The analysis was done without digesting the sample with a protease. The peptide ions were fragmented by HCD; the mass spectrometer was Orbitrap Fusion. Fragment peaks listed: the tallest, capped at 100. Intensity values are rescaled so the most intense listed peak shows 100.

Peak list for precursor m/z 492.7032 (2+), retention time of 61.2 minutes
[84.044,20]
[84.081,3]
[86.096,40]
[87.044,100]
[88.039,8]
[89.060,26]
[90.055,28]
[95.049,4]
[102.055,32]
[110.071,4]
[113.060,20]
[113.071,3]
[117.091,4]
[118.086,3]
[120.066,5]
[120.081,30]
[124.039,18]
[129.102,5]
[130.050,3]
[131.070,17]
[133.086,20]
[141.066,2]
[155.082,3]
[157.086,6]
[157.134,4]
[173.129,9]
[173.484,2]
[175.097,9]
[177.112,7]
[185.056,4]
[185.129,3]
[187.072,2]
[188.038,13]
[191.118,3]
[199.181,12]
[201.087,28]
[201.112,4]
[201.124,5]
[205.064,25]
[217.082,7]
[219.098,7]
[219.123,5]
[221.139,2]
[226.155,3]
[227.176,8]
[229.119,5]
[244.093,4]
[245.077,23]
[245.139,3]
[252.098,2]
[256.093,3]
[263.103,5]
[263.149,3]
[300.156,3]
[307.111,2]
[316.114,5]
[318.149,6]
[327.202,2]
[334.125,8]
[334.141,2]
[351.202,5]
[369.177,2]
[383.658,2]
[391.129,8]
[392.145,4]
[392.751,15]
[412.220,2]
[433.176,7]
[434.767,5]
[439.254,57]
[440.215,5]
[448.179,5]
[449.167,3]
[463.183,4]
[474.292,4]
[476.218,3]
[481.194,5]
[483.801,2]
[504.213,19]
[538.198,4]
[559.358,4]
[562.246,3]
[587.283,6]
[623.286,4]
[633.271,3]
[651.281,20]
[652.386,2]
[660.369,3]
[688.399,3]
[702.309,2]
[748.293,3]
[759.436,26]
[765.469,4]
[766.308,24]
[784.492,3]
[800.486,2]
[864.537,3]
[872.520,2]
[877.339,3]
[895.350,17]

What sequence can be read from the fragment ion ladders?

The neutral mass calculated from the precursor m/z 492.7032 and charge 2+ is 983.392 Da.

Beginning at water plus a proton (19.018), read the y ions from the C-terminus:
y1 90.055: +71.037 = A
y2 219.098: +129.043 = E
y3 334.125: +115.027 = D
y4 481.194: +147.069 = F
From the final y ion to the full peptide (MH+): 503.21 = an open gap

Reading the b ions from the N-terminus, with a proton (1.007) as the start:
b2 205.064: +204.057 = possibly C + T, or G + M(+15.99)
b3 318.149: +113.085 = L/I
b4 433.176: +115.027 = D
b5 504.213: +71.037 = A
b6 651.281: +147.068 = F
b7 766.308: +115.027 = D
b8 895.350: +129.042 = E
The whole peptide (MH+ - H2O) lies 71.04 above the last b ion, matching A

Partial sequence: {204.057}LDAFDEA. L stands for leucine or isoleucine, which have the same mass.

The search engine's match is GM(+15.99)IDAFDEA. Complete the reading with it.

GM(+15.99) weighs 204.057, for the gap of 204.057.
The peptide's calculated mass is 983.391 Da.

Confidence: 0.99
Fragment annotation:
90.055  y(1)
219.098  y(2)
334.125  y(3)
481.194  y(4)
205.064  b(2)
318.149  b(3)
433.176  b(4)
504.213  b(5)
651.281  b(6)
766.308  b(7)
895.350  b(8)
201.087  y(2)-H2O
316.114  y(3)-H2O
463.183  y(4)-H2O
141.066  b(2)-CH4SO
369.177  b(4)-CH4SO
440.215  b(5)-CH4SO
587.283  b(6)-CH4SO
633.271  b(6)-H2O
702.309  b(7)-CH4SO
748.293  b(7)-H2O
877.339  b(8)-H2O
476.218  a(5)
623.286  a(6)
300.156  int. IDA
334.141  int. DAF
392.145  int. FDE
449.167  int. DAFD
84.044  immonium E-H2O
86.096  immonium L/I
88.039  immonium D
102.055  immonium E
120.081  immonium F